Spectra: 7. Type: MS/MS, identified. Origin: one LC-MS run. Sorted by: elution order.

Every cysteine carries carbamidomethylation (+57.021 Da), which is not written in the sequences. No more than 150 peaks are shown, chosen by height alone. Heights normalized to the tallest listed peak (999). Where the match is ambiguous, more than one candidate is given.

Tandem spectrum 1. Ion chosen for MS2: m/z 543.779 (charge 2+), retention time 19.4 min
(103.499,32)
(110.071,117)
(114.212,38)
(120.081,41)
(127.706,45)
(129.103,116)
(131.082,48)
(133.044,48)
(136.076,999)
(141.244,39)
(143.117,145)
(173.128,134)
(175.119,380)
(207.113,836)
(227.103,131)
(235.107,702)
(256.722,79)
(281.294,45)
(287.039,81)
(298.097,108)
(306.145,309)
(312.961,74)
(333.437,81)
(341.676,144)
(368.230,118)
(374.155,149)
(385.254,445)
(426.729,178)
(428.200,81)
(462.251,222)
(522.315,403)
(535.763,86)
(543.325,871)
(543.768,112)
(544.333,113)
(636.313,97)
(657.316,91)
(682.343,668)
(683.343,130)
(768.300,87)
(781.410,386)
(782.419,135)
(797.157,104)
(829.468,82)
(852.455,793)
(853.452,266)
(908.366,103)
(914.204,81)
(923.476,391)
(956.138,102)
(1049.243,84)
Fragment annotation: 136.076 Y immonium, 207.113 a2, 852.455 y7, 235.107 b2, 682.343 y5, 385.254 y3, 522.315 y4, 923.476 y8, 781.410 y6, 175.119 y1, 306.145 b3, 853.452 y7 M+1, 462.251 y8^2, 426.729 y7^2, 341.676 y5^2, 782.419 y6 M+1, 683.343 y5 M+1, 368.230 y3-NH3, 110.071 H immonium, 298.097 int CH, 133.044 C(cam) immonium
Candidate: YAAVCHPLR [very strong]
Bonds covered: 7 of 8 | Neutral mass: 1085.543 Da

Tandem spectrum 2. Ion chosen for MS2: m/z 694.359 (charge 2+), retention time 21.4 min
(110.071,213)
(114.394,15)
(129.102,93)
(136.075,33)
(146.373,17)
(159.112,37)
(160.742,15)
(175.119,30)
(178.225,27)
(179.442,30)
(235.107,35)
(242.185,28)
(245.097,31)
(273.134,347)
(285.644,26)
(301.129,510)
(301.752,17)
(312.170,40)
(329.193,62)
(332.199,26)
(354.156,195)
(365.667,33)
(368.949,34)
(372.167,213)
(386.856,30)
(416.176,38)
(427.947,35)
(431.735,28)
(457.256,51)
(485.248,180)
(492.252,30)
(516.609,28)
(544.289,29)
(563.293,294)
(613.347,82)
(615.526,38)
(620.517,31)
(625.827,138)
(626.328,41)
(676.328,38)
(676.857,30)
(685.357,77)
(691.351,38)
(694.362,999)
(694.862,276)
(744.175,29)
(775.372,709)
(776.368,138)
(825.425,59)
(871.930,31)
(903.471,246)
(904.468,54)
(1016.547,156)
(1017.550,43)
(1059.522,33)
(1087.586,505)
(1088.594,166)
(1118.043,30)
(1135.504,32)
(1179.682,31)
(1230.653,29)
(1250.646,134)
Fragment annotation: 694.362 parent^2, 775.372 y7, 301.129 b2, 1087.586 y10, 273.134 a2, 563.293 y5, 694.862 parent^2 M+1, 903.471 y8, 110.071 H immonium, 372.167 b3, 354.156 b3-H2O, 485.248 b4, 1088.594 y10 M+1, 1016.547 y9, 625.827 y11^2, 1250.646 y11, 613.347 b5, 685.357 parent-H2O^2, 329.193 y3, 825.425 b7, 904.468 y8 M+1, 457.256 a4, 1017.550 y9 M+1, 626.328 y11^2 M+1, 312.170 y3-NH3, 235.107 int YA, 1059.522 b9, 136.075 Y immonium, 492.252 y4, 175.119 y1, 544.289 y10^2, 242.185 int LK
Candidate: HYALKPDAYPGR [very strong]
Bonds covered: 9 of 11 | Neutral mass: 1386.703 Da

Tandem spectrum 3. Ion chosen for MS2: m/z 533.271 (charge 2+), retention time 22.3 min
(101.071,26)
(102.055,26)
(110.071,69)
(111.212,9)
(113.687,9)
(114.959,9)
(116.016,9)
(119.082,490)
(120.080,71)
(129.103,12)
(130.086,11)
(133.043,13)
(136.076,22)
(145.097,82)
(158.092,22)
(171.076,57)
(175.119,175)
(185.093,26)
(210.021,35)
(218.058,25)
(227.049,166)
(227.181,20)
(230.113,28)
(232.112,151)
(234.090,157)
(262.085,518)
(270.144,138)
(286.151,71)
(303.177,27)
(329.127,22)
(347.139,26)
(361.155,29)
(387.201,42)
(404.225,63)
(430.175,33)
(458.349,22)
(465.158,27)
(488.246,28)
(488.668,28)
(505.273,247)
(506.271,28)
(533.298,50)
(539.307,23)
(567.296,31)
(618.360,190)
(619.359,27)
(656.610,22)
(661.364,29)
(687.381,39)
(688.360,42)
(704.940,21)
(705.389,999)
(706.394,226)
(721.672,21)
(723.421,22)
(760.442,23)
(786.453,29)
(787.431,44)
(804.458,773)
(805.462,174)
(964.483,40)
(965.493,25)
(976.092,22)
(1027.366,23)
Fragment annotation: 705.389 y6, 804.458 y7, 262.085 b2, 505.273 y4, 706.394 y6 M+1, 618.360 y5, 175.119 y1, 805.462 y7 M+1, 234.090 a2, 286.151 y2-NH3, 404.225 y3, 787.431 y7-NH3, 387.201 y3-NH3, 688.360 y6-NH3, 964.483 y8, 687.381 y6-H2O, 430.175 b4-H2O, 786.453 y7-H2O, 361.155 b3, 230.113 int TQ, 488.246 y4-NH3, 506.271 y4 M+1, 303.177 y2, 619.359 y5 M+1, 347.139 int CVS, 101.071 Q immonium, 965.493 y8 M+1, 329.127 int CVS-H2O, 158.092 y1-NH3, 133.043 C(cam) immonium
Candidate: TCVSLTTQR [very strong]
Bonds covered: 8 of 8 | Neutral mass: 1064.527 Da

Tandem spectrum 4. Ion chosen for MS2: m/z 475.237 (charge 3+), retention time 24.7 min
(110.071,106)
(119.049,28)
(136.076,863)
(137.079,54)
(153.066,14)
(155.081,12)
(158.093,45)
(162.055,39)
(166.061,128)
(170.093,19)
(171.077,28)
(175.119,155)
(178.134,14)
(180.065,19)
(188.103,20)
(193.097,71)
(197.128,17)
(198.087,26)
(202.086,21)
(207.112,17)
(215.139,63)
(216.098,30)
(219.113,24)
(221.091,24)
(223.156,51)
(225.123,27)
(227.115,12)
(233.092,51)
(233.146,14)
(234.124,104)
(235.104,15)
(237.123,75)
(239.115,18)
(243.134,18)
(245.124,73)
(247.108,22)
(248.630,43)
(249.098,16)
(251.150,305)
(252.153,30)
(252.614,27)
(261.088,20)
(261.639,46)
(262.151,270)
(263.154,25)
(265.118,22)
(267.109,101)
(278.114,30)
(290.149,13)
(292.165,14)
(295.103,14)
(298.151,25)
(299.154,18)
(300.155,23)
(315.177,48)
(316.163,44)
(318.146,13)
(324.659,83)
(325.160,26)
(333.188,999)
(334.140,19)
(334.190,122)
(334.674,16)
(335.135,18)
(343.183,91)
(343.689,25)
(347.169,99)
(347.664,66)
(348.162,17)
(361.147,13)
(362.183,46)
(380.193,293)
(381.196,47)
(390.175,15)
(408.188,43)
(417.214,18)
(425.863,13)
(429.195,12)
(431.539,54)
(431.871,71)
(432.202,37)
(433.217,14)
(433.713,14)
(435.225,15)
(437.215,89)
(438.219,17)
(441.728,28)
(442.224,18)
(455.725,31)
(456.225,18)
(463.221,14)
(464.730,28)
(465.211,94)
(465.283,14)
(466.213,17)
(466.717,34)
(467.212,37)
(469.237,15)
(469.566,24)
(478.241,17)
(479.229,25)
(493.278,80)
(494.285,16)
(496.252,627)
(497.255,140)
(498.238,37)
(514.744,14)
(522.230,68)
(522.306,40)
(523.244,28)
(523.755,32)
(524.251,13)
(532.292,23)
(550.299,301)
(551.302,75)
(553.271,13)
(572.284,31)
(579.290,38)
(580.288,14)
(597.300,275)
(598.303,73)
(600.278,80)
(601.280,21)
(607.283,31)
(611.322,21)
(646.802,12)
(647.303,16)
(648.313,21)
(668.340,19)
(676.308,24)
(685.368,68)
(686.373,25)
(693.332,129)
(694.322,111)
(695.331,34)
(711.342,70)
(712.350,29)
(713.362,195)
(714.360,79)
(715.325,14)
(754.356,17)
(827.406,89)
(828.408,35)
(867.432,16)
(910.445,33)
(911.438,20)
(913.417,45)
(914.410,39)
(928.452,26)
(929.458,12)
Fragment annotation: 333.188 y3, 136.076 Y immonium, 496.252 y4, 251.150 b2, 550.299 b5, 380.193 b3, 597.300 y5, 262.151 y2, 713.362 b6, 175.119 y1, 497.255 y4 M+1, 693.332 y6-H2O, 334.190 y3 M+1, 694.322 y6-NH3, 110.071 H immonium, 267.109 int HE, 347.169 y6-H2O^2, 827.406 b7, 437.215 int HELG, 493.278 b4, 714.360 b6 M+1, 551.302 b5 M+1, 237.123 int TY-CO, 245.124 y2-NH3, 598.303 y5 M+1, 193.097 int GY-CO, 711.342 y6, 685.368 a6, 347.664 y6-NH3^2, 215.139 int EL-CO, 137.079 Y immonium M+1, 223.156 a2, 315.177 y3-H2O, 381.196 b3 M+1, 362.183 b3-H2O, 158.093 y1-NH3, 913.417 y8-H2O, 316.163 y3-NH3, 248.630 y4^2, 522.306 a5, 579.290 y5-H2O, 828.408 b7 M+1, 695.331 y6-NH3 M+1, 910.445 b8-H2O, 455.725 b8-H2O^2, 252.153 b2 M+1, 278.114 int YN, 216.098 int NT, 712.350 parent^2, 464.730 b8^2, 225.123 int EL-H2O, 198.087 int NT-H2O, 928.452 b8, 263.154 y2 M+1, 686.373 a6 M+1, 479.229 y4-NH3, 469.566 parent-NH3^3, 221.091 int GY, 532.292 b5-H2O, 300.155 int ELG, 247.108 int TY-H2O, 265.118 int TY, 188.103 int NT-CO, 335.135 int GYN, 243.134 int EL, 456.225 b8-H2O^2 M+1, 239.115 int HE-CO, 348.162 y6-NH3^2 M+1, 438.219 int HELG M+1, 478.241 y4-H2O, 647.303 y11-NH3^2, 249.098 int HE-H2O, 494.285 b4 M+1, 469.237 parent-H2O^3, 463.221 int ELGY, 465.283 a4, 290.149 y5-H2O^2, 429.195 y7-NH3^2, 929.458 b8 M+1, 646.802 y11-H2O^2
Candidate: IHELGYNTYASR [very strong]
Bonds covered: 10 of 11 | Neutral mass: 1422.689 Da

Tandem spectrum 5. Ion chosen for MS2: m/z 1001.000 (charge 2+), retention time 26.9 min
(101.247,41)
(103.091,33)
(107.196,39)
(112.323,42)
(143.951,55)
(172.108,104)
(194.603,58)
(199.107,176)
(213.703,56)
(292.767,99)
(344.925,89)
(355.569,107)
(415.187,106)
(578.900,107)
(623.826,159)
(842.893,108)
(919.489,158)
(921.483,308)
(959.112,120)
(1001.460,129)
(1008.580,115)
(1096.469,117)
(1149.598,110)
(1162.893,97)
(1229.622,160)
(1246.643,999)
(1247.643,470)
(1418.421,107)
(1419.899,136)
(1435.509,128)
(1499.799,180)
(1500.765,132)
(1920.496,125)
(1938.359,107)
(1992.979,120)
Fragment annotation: 1246.643 y11, 1247.643 y11 M+1, 1499.799 y14, 199.107 b2, 1229.622 y11-NH3, 623.826 y11^2, 1149.598 y10, 415.187 b4
Candidate: TPTDSPGVPPSANAHHLFR [strong]
Bonds covered: 5 of 18 | Neutral mass: 1999.985 Da

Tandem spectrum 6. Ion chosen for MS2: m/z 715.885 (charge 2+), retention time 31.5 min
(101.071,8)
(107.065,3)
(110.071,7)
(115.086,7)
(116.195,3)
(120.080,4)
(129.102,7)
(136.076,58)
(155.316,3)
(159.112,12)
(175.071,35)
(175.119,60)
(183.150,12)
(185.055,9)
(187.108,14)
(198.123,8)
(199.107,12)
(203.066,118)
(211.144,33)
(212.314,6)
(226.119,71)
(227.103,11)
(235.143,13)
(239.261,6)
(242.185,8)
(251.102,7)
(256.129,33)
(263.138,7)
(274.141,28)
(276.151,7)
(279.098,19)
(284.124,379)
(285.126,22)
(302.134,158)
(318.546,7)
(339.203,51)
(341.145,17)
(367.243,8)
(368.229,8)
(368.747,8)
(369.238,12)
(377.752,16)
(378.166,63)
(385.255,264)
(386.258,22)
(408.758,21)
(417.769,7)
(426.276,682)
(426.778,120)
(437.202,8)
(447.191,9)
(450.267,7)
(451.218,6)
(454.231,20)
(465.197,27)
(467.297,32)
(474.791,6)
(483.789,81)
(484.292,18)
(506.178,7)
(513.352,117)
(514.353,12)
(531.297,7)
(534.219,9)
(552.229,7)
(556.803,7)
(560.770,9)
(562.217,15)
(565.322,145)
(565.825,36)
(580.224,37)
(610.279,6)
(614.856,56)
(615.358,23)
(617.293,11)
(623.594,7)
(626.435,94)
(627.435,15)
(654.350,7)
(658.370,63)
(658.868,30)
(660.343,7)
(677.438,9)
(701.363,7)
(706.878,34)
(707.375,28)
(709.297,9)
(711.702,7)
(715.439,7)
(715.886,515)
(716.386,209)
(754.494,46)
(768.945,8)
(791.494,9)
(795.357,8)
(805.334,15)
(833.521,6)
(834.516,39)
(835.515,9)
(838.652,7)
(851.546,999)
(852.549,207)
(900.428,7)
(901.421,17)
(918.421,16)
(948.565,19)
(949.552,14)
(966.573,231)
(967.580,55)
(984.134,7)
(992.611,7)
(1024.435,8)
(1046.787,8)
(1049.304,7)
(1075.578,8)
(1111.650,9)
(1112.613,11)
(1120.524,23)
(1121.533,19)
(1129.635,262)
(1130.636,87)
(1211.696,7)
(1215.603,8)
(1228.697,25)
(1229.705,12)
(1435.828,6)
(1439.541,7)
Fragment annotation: 851.546 y7, 426.276 y7^2, 715.886 parent^2, 284.124 b3-H2O, 385.255 y3, 1129.635 y9, 966.573 y8, 716.386 parent^2 M+1, 852.549 y7 M+1, 302.134 b3, 565.322 y9^2, 426.778 y7^2 M+1, 203.066 b2, 513.352 y4, 626.435 y5, 1130.636 y9 M+1, 483.789 y8^2, 226.119 int PQ, 658.370 y11^2, 378.166 int VYD, 175.119 y1, 136.076 Y immonium, 614.856 y10^2, 967.580 y8 M+1, 339.203 int PQL, 754.494 y6, 834.516 y7-NH3, 580.224 b5, 565.825 y9^2 M+1, 175.071 a2, 706.878 parent-H2O^2, 211.144 int PL, 467.297 int PQLK, 658.868 y11^2 M+1, 274.141 a3, 707.375 parent-H2O^2 M+1, 465.197 b4, 1228.697 y10, 615.358 y10^2 M+1, 386.258 y3 M+1, 285.126 b3-H2O M+1, 454.231 int DPQL, 948.565 y8-H2O, 279.098 int YD, 484.292 y8^2 M+1, 341.145 int DPQ, 377.752 y6^2, 918.421 b8, 805.334 b7, 627.435 y5 M+1, 562.217 b5-H2O, 949.552 y8-NH3, 187.108 int SV, 235.143 int VY-CO, 514.353 y4 M+1, 159.112 int SV-CO, 1229.705 y10 M+1, 183.150 int PL-CO, 369.238 y6-NH3^2, 1112.613 y9-NH3, 185.055 b2-H2O, 677.438 int PQLKPL, 835.515 y7-NH3 M+1, 447.191 b4-H2O, 367.243 y3-H2O, 437.202 a4, 198.123 int PQ-CO, 368.229 y3-NH3, 101.071 Q immonium, 242.185 int LK, 251.102 int YD-CO, 263.138 int VY, 556.803 y9-NH3^2, 552.229 a5
Candidate: DSVYDPQLKPLR [very strong]
Bonds covered: 10 of 11 | Neutral mass: 1429.755 Da

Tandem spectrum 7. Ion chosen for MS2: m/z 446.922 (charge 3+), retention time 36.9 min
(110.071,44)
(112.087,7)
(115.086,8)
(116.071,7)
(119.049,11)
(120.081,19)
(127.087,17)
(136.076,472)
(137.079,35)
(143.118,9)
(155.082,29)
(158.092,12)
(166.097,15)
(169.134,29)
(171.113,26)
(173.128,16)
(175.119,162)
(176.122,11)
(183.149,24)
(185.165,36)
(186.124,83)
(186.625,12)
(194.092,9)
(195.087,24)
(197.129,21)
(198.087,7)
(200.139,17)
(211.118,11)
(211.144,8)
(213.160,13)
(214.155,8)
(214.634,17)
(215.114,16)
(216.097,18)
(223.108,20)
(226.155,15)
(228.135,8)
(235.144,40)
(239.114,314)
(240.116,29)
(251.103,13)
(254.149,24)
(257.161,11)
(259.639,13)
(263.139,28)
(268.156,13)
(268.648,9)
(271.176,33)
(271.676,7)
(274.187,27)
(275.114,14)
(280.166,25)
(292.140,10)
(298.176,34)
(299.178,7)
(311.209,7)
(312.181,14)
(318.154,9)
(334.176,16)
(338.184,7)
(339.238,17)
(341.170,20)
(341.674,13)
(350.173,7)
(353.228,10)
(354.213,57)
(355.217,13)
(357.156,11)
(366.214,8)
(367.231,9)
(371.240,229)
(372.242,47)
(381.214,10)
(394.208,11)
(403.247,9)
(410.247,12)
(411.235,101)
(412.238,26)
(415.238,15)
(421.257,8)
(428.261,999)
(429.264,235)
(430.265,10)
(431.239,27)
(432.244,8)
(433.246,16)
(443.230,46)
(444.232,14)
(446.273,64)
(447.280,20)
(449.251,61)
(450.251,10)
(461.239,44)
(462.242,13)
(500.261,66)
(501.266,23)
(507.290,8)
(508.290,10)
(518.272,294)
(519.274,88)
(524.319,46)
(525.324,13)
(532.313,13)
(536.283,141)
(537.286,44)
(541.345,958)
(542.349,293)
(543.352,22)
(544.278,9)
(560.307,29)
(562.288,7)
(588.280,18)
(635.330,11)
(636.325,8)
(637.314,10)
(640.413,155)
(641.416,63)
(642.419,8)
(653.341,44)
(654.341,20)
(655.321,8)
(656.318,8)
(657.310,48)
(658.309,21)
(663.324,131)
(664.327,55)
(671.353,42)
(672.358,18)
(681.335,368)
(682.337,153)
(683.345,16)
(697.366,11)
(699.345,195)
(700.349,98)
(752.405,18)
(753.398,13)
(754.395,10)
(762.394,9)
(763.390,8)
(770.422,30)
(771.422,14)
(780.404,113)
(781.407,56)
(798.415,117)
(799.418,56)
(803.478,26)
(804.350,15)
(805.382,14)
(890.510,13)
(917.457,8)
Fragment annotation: 428.261 y4, 541.345 y5, 136.076 Y immonium, 681.335 b6-H2O, 239.114 b2, 518.272 b5-H2O, 542.349 y5 M+1, 429.264 y4 M+1, 371.240 y3, 699.345 b6, 175.119 y1, 640.413 y6, 682.337 b6-H2O M+1, 536.283 b5, 798.415 b7, 780.404 b7-H2O, 411.235 y4-NH3, 700.349 b6 M+1, 519.274 b5-H2O M+1, 186.124 y3^2, 641.416 y6 M+1, 449.251 b4, 354.213 y3-NH3, 799.418 b7 M+1, 781.407 b7-H2O M+1, 372.242 y3 M+1, 524.319 y5-NH3, 461.239 int PISY, 537.286 b5 M+1, 110.071 H immonium, 671.353 a6, 235.144 int YV-CO, 185.165 int VL-CO, 137.079 Y immonium M+1, 298.176 int PIS, 271.176 y5^2, 770.422 a7, 155.082 int GP, 169.134 int PV-CO, 560.307 int PISYV, 240.116 b2 M+1, 263.139 int YV, 431.239 b4-H2O, 274.187 y2, 171.113 int LG, 803.478 y7, 412.238 y4-NH3 M+1, 280.166 int PIS-H2O, 254.149 int GPV, 183.149 int PI-CO, 543.352 y5 M+2, 197.129 int PV, 223.108 int SY-CO, 341.170 b6-H2O^2, 672.358 a6 M+1, 214.634 y4^2, 127.087 int GP-CO, 683.345 b6-H2O M+2, 433.246 int YVLG, 771.422 a7 M+1, 251.103 int SY, 341.674 b6-H2O^2 M+1, 525.324 y5-NH3 M+1, 213.160 int VL, 462.242 int PISY M+1, 890.510 y8, 355.217 y3-NH3 M+1, 259.639 b5-H2O^2, 410.247 y4-H2O, 158.092 y1-NH3, 186.625 y3^2 M+1, 257.161 y2-NH3, 211.118 a2, 176.122 y1 M+1, 508.290 a5, 430.265 y4 M+2, 450.251 b4 M+1, 353.228 y3-H2O, 367.231 int VLGP, 318.154 b3-H2O, 268.648 b5^2, 143.118 int LG-CO, 211.144 int PI, 421.257 a4, 432.244 b4-H2O M+1, 642.419 y6 M+2, 112.087 R-NH3 immonium, 350.173 b6^2, 271.676 y5^2 M+1, 299.178 int PIS M+1
Candidate: HTPISYVLGPVR [very strong]
Bonds covered: 9 of 11 | Neutral mass: 1337.744 Da

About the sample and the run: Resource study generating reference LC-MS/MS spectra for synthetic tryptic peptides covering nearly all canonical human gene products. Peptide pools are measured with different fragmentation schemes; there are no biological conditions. Recorded for this sample: run type: standard. How were the ions fragmented? By HCD. Source: synthetic peptides.